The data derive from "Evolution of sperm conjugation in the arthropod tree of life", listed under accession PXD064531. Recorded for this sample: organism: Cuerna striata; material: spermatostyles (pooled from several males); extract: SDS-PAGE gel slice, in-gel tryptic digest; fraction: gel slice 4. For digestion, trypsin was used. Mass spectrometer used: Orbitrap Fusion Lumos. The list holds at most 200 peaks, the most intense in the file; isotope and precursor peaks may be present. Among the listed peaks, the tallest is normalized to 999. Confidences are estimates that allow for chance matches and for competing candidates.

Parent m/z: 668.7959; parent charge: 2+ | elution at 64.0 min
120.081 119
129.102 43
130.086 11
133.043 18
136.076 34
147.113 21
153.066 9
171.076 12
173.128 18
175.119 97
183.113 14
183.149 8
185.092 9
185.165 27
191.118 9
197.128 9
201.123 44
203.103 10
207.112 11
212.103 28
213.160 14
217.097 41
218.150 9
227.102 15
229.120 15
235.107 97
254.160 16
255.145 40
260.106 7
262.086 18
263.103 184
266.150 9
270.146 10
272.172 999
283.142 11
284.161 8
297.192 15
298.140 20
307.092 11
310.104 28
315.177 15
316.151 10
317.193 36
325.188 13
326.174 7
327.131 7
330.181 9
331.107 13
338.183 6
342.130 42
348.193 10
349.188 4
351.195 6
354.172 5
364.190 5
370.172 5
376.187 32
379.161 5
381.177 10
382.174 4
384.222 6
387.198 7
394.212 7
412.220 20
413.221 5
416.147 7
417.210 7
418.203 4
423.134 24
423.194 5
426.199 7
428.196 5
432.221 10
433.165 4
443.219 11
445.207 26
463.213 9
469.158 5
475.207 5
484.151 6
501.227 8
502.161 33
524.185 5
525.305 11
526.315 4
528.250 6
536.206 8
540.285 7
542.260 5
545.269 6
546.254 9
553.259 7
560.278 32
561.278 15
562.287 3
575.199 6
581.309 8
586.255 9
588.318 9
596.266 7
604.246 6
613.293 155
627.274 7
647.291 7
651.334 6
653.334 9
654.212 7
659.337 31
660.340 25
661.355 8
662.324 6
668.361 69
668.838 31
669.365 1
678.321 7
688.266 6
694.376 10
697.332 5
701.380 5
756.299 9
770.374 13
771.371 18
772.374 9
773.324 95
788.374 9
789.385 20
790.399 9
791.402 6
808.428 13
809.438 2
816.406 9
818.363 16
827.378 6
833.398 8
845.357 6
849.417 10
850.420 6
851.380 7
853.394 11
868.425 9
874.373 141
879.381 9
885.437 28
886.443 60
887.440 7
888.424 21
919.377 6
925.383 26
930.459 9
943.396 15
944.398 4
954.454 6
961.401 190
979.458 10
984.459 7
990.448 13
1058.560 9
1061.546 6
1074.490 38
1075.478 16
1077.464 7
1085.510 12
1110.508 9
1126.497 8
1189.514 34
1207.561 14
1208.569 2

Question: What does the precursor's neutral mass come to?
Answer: 1335.577 Da, i.e. (m/z − 1.00728) × 2.

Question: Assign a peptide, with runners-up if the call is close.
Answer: FDLSTC(cam)PEDPR [0.99]

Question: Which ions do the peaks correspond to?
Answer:
175.119	y1
272.172	y2
387.198	y3
613.293	y5
773.324	y6
874.373	y7
961.401	y8
1074.490	y9
1189.514	y10
263.103	b2
376.187	b3
254.160	y2-H2O
255.145	y2-NH3
370.172	y3-NH3
596.266	y5-NH3
756.299	y6-NH3
943.396	y8-H2O
586.255	y10-H2O(2+)
445.207	b4-H2O
546.254	b5-H2O
235.107	a2
348.193	a3
173.128	int(LS-CO)
183.113	int(LS-H2O)
201.123	int(LS)
227.102	int(PE)
229.120	int(DL)
262.086	int(TC(cam))
298.140	int(DLS-H2O)
316.151	int(DLS)
342.130	int(PED)
502.161	int(C(cam)PED)
120.081	Imm-F
133.043	Imm-C(cam)
944.398	y8-H2O 13C

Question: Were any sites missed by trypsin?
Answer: None were missed.

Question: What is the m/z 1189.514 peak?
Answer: m/z 1189.514 corresponds to y10, i.e. the last 10 residues (DLSTCPEDPR), charge 1+.